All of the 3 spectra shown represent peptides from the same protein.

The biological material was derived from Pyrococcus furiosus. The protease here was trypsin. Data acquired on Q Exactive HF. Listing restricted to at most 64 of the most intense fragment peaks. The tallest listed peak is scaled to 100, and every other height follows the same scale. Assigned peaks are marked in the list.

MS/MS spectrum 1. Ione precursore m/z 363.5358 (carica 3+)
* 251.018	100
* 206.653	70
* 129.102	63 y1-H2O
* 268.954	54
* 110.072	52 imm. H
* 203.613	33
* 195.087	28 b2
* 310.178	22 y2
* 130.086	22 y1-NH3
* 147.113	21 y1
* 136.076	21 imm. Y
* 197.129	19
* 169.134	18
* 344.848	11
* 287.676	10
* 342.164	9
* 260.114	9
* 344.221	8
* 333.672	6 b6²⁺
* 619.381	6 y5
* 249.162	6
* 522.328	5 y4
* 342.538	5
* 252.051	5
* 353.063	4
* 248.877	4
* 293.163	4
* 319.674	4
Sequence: HGM[Oxidation]KPVIYK - almost certain

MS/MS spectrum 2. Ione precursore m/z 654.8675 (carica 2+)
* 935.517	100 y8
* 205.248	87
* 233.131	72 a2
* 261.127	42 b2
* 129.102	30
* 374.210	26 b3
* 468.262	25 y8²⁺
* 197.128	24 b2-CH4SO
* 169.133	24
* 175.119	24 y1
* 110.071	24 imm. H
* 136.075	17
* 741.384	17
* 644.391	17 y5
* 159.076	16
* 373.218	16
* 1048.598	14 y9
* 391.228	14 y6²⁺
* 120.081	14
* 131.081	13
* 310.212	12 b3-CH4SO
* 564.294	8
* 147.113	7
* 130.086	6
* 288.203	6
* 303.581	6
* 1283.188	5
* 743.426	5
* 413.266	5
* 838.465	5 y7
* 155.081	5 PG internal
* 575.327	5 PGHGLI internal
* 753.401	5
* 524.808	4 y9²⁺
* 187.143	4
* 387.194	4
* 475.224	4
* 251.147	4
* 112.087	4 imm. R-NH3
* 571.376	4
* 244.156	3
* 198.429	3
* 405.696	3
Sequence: M[Oxidation]ILPGHGLIWR - almost certain

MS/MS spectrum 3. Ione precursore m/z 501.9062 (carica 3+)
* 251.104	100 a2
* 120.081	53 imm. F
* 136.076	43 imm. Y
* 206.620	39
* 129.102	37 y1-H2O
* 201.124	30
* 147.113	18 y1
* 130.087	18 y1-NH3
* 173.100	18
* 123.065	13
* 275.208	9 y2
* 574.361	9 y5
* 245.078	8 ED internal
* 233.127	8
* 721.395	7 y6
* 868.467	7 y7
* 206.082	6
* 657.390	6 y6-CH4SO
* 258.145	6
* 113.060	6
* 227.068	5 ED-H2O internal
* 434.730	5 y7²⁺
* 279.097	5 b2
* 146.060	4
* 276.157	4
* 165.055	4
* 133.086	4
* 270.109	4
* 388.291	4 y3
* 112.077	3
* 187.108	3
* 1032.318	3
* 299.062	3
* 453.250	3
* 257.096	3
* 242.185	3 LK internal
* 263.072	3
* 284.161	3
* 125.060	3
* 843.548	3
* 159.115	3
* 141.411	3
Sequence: DYEDLFM[Oxidation]DALKK - almost certain

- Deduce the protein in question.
  Flavoprotein (PF0751, Q8U2S9).

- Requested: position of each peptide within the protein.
  DYEDLFMDALKK (60-71), MILPGHGLIWR (232-242), HGMKPVIYK (290-298).

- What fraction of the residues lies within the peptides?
  8% of the sequence (32 out of 414 residues).